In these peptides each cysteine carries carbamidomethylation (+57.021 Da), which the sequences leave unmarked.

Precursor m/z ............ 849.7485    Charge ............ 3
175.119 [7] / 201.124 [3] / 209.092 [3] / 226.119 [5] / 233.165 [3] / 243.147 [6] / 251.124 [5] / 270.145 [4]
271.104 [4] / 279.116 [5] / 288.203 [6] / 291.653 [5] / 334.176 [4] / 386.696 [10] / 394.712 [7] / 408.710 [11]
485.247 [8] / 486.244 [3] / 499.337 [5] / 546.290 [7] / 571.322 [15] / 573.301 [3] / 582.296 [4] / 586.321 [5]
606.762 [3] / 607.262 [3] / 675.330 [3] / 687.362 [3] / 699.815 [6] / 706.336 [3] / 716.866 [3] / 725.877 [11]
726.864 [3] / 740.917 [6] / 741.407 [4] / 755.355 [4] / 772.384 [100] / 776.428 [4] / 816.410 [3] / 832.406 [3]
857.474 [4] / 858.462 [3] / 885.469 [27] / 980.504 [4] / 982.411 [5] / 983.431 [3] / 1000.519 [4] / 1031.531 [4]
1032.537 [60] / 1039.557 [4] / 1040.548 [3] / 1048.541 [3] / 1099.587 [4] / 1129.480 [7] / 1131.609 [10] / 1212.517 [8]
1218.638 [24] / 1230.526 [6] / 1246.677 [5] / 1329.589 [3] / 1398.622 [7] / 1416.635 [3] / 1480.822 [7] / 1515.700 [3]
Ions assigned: y(6) (772.38) | y(8) (1032.54) | y(7) (885.47) | y(10) (1218.64) | y(6)++ (386.70) | y(9) (1131.61) | b(11)-H2O (1212.52) | y(4) (546.29) | b(13)-H2O (1398.62) | y(1) (175.12) | b(10) (1129.48) | b(11) (1230.53) | b(13)-H2O++ (699.82) | y(2) (288.20) | b(2) (243.15) | b(2)-NH3 (226.12) | b(9) (982.41) | y(6)-NH3 (755.36) | internal SVF (334.18) | b(12) (1329.59) | b(13) (1416.64) | y(5) (675.33) | b(11)-H2O++ isotope (607.26) | internal TV (201.12) | b(14) (1515.70) | b(11)-H2O++ (606.76)
Candidates, best first: {"NKYGSETSDFTVSVFIPEEELR": 0.99}
PTMs: none
Elemental formula: C113H171N27O40
Bonds covered: 13 of 21
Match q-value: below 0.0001
Protein match: Myomesin-1 (Myom1, Q62234)
Residues: 1632-1653
Species: Mus musculus
Observed mass: 2546.224 Da
Residues the ladder does not order: N1-K2, Y3-D9

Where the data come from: Sample: Mus musculus. For digestion, trypsin was used. Precursors were fragmented using HCD; instrument: Q Exactive HF.